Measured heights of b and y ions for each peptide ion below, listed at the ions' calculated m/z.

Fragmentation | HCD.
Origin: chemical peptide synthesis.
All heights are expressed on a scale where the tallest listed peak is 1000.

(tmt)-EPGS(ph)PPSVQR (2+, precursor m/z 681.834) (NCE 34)
- m/z=683.383 int=1000 ann=y6
- m/z=359.213 int=690 ann=b1
- m/z=175.119 int=150 ann=y1
- m/z=513.287 int=50 ann=b3
- m/z=1004.456 int=50 ann=y9
- m/z=586.331 int=30 ann=y5
- m/z=303.178 int=20 ann=y2
- m/z=402.246 int=20 ann=y3
- m/z=456.266 int=20 ann=b2

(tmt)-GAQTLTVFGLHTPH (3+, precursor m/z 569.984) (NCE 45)
- m/z=486.287 int=1000 ann=b3
- m/z=156.077 int=980 ann=y1
- m/z=587.335 int=980 ann=b4
- m/z=358.229 int=550 ann=b2
- m/z=253.130 int=450 ann=y2
- m/z=120.081 int=390 ann=immonium F
- m/z=700.419 int=260 ann=b5
- m/z=287.192 int=140 ann=b1
- m/z=801.467 int=140 ann=b6
- m/z=246.122 int=50 ann=y4++
- m/z=354.177 int=50 ann=y3
- m/z=491.236 int=40 ann=y4
- m/z=331.174 int=30 ann=y6++
- m/z=661.342 int=20 ann=y6
- m/z=808.410 int=20 ann=y7
- m/z=900.535 int=20 ann=b7
- m/z=1104.625 int=20 ann=b9

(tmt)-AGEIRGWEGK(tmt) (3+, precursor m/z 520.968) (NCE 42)
- m/z=487.271 int=1000 ann=b3
- m/z=433.297 int=860 ann=y2
- m/z=537.817 int=680 ann=y7++
- m/z=562.340 int=500 ann=y3
- m/z=805.441 int=370 ann=y5
- m/z=376.276 int=230 ann=y1
- m/z=378.732 int=230 ann=b5++
- m/z=358.229 int=180 ann=b2
- m/z=301.207 int=160 ann=b1
- m/z=600.355 int=150 ann=b4
- m/z=564.804 int=130 ann=b8++
- m/z=630.849 int=130 ann=y9++
- m/z=748.419 int=100 ann=y4
- m/z=407.243 int=40 ann=b6++
- m/z=481.274 int=40 ann=y6++
- m/z=500.282 int=40 ann=b7++
- m/z=593.314 int=40 ann=b9++
- m/z=217.152 int=20 ann=y2++

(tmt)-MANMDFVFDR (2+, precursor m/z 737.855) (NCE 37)
- m/z=175.119 int=1000 ann=y1
- m/z=792.358 int=920 ann=b5
- m/z=683.351 int=720 ann=y5
- m/z=939.427 int=420 ann=b6
- m/z=361.211 int=280 ann=b1
- m/z=546.291 int=270 ann=b3
- m/z=1038.495 int=210 ann=b7
- m/z=1114.499 int=210 ann=y9
- m/z=1300.590 int=180 ann=b9
- m/z=432.248 int=120 ann=b2
- m/z=677.331 int=100 ann=b4
- m/z=1043.462 int=90 ann=y8
- m/z=290.146 int=70 ann=y2
- m/z=798.378 int=70 ann=y6
- m/z=437.214 int=60 ann=y3
- m/z=536.283 int=50 ann=y4
- m/z=929.419 int=50 ann=y7
- m/z=1185.563 int=30 ann=b8

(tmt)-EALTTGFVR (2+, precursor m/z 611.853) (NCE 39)
- m/z=175.119 int=1000 ann=y1
- m/z=802.451 int=710 ann=b6
- m/z=359.213 int=550 ann=b1
- m/z=543.334 int=530 ann=b3
- m/z=430.250 int=510 ann=b2
- m/z=864.494 int=490 ann=y8
- m/z=949.519 int=440 ann=b7
- m/z=644.382 int=300 ann=b4
- m/z=793.457 int=170 ann=y7
- m/z=680.373 int=160 ann=y6
- m/z=745.429 int=140 ann=b5
- m/z=478.277 int=100 ann=y4
- m/z=274.187 int=90 ann=y2
- m/z=579.325 int=90 ann=y5

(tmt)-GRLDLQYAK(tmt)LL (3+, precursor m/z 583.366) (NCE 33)
- m/z=336.206 int=1000 ann=b4++
- m/z=456.777 int=160 ann=b6++
- m/z=1077.687 int=130 ann=y7
- m/z=602.444 int=120 ann=y3
- m/z=673.481 int=120 ann=y4
- m/z=538.309 int=100 ann=b7++
- m/z=573.827 int=100 ann=b8++
- m/z=836.544 int=100 ann=y5
- m/z=392.748 int=70 ann=b5++
- m/z=964.603 int=40 ann=y6
- m/z=245.186 int=30 ann=y2
- m/z=539.347 int=30 ann=y7++
- m/z=222.150 int=20 ann=b2++
- m/z=671.404 int=20 ann=b4
- m/z=752.456 int=20 ann=b9++
- m/z=132.102 int=10 ann=y1
- m/z=912.546 int=10 ann=b6
- m/z=1146.647 int=10 ann=b8

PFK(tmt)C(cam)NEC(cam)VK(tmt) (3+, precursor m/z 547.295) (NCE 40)
- m/z=376.276 int=1000 ann=y1
- m/z=635.375 int=340 ann=y3
- m/z=475.344 int=320 ann=y2
- m/z=764.417 int=160 ann=y4
- m/z=301.697 int=150 ann=b3++
- m/z=381.712 int=150 ann=b4++
- m/z=602.386 int=110 ann=b3
- m/z=698.378 int=100 ann=y7++
- m/z=245.128 int=90 ann=b2
- m/z=878.460 int=70 ann=y5
- m/z=771.912 int=60 ann=y8++
- m/z=1038.491 int=40 ann=y6
- m/z=382.712 int=30 ann=y4++
- m/z=438.734 int=30 ann=b5++

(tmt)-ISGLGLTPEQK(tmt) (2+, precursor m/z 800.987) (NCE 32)
- m/z=730.430 int=1000 ann=y4
- m/z=871.545 int=520 ann=b7
- m/z=343.254 int=420 ann=b1
- m/z=770.497 int=370 ann=b6
- m/z=657.413 int=330 ann=b5
- m/z=831.477 int=310 ann=y5
- m/z=504.334 int=300 ann=y2
- m/z=1258.720 int=300 ann=y10
- m/z=1001.583 int=290 ann=y7
- m/z=376.276 int=280 ann=y1
- m/z=487.308 int=280 ann=b3
- m/z=600.392 int=270 ann=b4
- m/z=430.286 int=190 ann=b2
- m/z=1097.640 int=110 ann=b9
- m/z=1171.688 int=110 ann=y9
- m/z=944.561 int=80 ann=y6
- m/z=1114.667 int=70 ann=y8
- m/z=1225.699 int=60 ann=b10
- m/z=633.377 int=50 ann=y3

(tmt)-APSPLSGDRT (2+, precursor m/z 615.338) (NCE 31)
- m/z=929.469 int=1000 ann=y9
- m/z=301.207 int=560 ann=b1
- m/z=954.509 int=290 ann=b8
- m/z=276.167 int=260 ann=y2
- m/z=555.809 int=210 ann=b9++
- m/z=695.429 int=160 ann=b5
- m/z=485.292 int=140 ann=b3
- m/z=745.384 int=110 ann=y7
- m/z=782.461 int=100 ann=b6
- m/z=832.416 int=50 ann=y8
- m/z=373.196 int=30 ann=y7++
- m/z=535.247 int=30 ann=y5
- m/z=839.482 int=30 ann=b7
- m/z=465.238 int=20 ann=y9++
- m/z=648.331 int=20 ann=y6
- m/z=120.066 int=10 ann=y1
- m/z=398.260 int=10 ann=b2
- m/z=448.215 int=10 ann=y4

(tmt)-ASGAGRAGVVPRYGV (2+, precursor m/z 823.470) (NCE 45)
- m/z=301.207 int=1000 ann=b1
- m/z=591.325 int=803 ann=y5
- m/z=516.298 int=524 ann=b4
- m/z=388.239 int=508 ann=b2
- m/z=445.261 int=459 ann=b3
- m/z=573.319 int=361 ann=b5
- m/z=478.777 int=344 ann=b9++
- m/z=528.312 int=312 ann=b10++
- m/z=917.520 int=295 ann=y9
- m/z=846.483 int=229 ann=y8
- m/z=956.547 int=229 ann=b9
- m/z=654.889 int=213 ann=b12++
- m/z=690.393 int=180 ann=y6
- m/z=429.243 int=164 ann=b8++
- m/z=729.421 int=164 ann=b6
- m/z=1055.616 int=148 ann=b10
- m/z=175.108 int=131 ann=y2
- m/z=338.171 int=131 ann=y3
- m/z=764.931 int=115 ann=b14++
- m/z=857.479 int=115 ann=b8
- m/z=673.370 int=82 ann=y14++
- m/z=800.458 int=82 ann=b7

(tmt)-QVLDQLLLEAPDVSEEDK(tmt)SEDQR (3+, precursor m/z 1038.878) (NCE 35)
- m/z=303.178 int=1000 ann=y2
- m/z=813.467 int=580 ann=b5
- m/z=926.551 int=560 ann=b6
- m/z=685.408 int=470 ann=b4
- m/z=358.229 int=300 ann=b1
- m/z=496.272 int=300 ann=y6++
- m/z=775.878 int=260 ann=y11++
- m/z=1762.829 int=260 ann=y13
- m/z=457.297 int=230 ann=b2
- m/z=570.381 int=190 ann=b3
- m/z=1281.762 int=190 ann=b9
- m/z=881.918 int=180 ann=y13++
- m/z=917.437 int=160 ann=y14++
- m/z=1152.719 int=160 ann=b8
- m/z=991.537 int=150 ann=y6
- m/z=1406.729 int=140 ann=b21++
- m/z=1352.799 int=130 ann=b10
- m/z=1451.681 int=100 ann=y10
- m/z=1833.866 int=90 ann=y14
- m/z=175.119 int=80 ann=y1
- m/z=418.204 int=60 ann=y3
- m/z=981.958 int=60 ann=y15++
- m/z=1550.750 int=60 ann=y11
- m/z=553.786 int=50 ann=y7++
- m/z=1095.042 int=50 ann=y17++
- m/z=1215.614 int=50 ann=y19++
- m/z=1235.607 int=50 ann=y8
- m/z=1962.909 int=50 ann=y15
- m/z=618.307 int=40 ann=y8++
- m/z=634.279 int=40 ann=y5
- m/z=726.344 int=40 ann=y10++
- m/z=1106.564 int=40 ann=y7
- m/z=1329.669 int=40 ann=y21++
- m/z=1151.584 int=30 ann=y18++
- m/z=1273.127 int=30 ann=y20++
- m/z=1364.649 int=30 ann=y9
- m/z=1470.758 int=30 ann=b22++
- m/z=1564.878 int=30 ann=b12
- m/z=1665.776 int=30 ann=y12
- m/z=833.392 int=20 ann=y12++
- m/z=1379.203 int=20 ann=y22++
- m/z=547.247 int=10 ann=y4

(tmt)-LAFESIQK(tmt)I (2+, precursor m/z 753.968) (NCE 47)
- m/z=343.254 int=1000 ann=b1
- m/z=414.291 int=760 ann=b2
- m/z=690.402 int=350 ann=b4
- m/z=561.360 int=260 ann=b3
- m/z=777.434 int=260 ann=b5
- m/z=489.360 int=200 ann=y2
- m/z=617.418 int=140 ann=y3
- m/z=730.502 int=40 ann=y4
- m/z=817.534 int=40 ann=y5
- m/z=890.518 int=40 ann=b6
- m/z=1018.577 int=30 ann=b7
- m/z=946.577 int=20 ann=y6
- m/z=1164.683 int=20 ann=y8
- m/z=1093.646 int=10 ann=y7

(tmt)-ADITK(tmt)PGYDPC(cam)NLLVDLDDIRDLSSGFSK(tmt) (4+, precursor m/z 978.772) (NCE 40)
- m/z=710.398 int=1000 ann=b9++
- m/z=669.883 int=730 ann=y10++
- m/z=416.234 int=430 ann=b2
- m/z=841.462 int=310 ann=y6
- m/z=494.316 int=260 ann=b5++
- m/z=376.276 int=230 ann=y1
- m/z=895.961 int=170 ann=b12++
- m/z=529.318 int=140 ann=b3
- m/z=727.396 int=130 ann=y11++
- m/z=1247.146 int=120 ann=y20++
- m/z=954.546 int=110 ann=y7
- m/z=987.624 int=110 ann=b5
- m/z=463.308 int=100 ann=y2
- m/z=630.366 int=100 ann=b4
- m/z=754.430 int=100 ann=y5
- m/z=301.207 int=90 ann=b1
- m/z=652.884 int=90 ann=b8++
- m/z=952.503 int=90 ann=b13++
- m/z=1069.573 int=90 ann=y8
- m/z=667.398 int=70 ann=y4
- m/z=1338.758 int=70 ann=y10
- m/z=571.353 int=60 ann=b7++
- m/z=948.499 int=60 ann=y15++
- m/z=1419.788 int=60 ann=b9
- m/z=610.376 int=40 ann=y3
- m/z=838.940 int=40 ann=b11++
- m/z=1005.041 int=40 ann=y16++
- m/z=1009.045 int=40 ann=b14++
- m/z=1061.583 int=40 ann=y17++
- m/z=1118.605 int=40 ann=y18++
- m/z=1453.785 int=40 ann=y11
- m/z=613.341 int=30 ann=y9++
- m/z=898.965 int=30 ann=y14++
- m/z=1116.093 int=30 ann=b16++
- m/z=758.924 int=20 ann=b10++
- m/z=1053.553 int=20 ann=b24+++
- m/z=1058.579 int=20 ann=b15++
- m/z=1101.571 int=20 ann=b26+++
- m/z=1225.674 int=20 ann=y9
- m/z=1304.761 int=20 ann=b8
- m/z=1568.812 int=20 ann=y12
- m/z=542.842 int=10 ann=b6++